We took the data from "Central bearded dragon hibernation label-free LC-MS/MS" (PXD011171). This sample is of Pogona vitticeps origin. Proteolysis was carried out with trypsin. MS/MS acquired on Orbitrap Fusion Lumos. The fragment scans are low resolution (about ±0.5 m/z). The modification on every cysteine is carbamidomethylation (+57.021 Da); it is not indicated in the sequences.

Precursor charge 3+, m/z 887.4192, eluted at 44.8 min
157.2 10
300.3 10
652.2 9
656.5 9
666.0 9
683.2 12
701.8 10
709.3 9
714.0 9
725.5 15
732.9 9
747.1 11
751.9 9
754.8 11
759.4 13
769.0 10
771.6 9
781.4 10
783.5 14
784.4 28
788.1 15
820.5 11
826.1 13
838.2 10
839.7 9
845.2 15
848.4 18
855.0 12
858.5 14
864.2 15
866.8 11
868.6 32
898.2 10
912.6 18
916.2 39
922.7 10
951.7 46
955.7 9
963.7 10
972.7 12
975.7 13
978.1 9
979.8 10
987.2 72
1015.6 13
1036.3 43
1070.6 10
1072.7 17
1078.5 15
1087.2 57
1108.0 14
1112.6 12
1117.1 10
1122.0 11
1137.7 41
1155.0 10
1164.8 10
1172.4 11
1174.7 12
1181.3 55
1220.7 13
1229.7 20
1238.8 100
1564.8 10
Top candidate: ALDSTTVAAHESEIYCKTCYGRK (prob. 99%)
PTMs: only the fixed ones | Molecular formula: C112H178N32O39S2 | Mass error: -0.5 ppm | Share of listed intensity explained: 54% | Bond coverage: 14 of 22 | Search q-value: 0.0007 | Observed mass: 2659.236 Da | Residues the ladder does not order: H10-E11, S12-Y15, C19-K23
Assignments: 1238.8: y21^2, 987.2: y16^2, 1087.2: y18^2, 1181.3: y20^2, 951.7: y15^2, 1036.3: y17^2, 1137.7: y19^2, 916.2: y14^2, 784.4: y6, 912.6: y7, 1072.7: y8, 864.2: y22^3, 725.5: y18^3, 788.1: y20^3, 759.4: b8, 683.2: y5, 157.2: a2, 300.3: b3, 1564.8: y12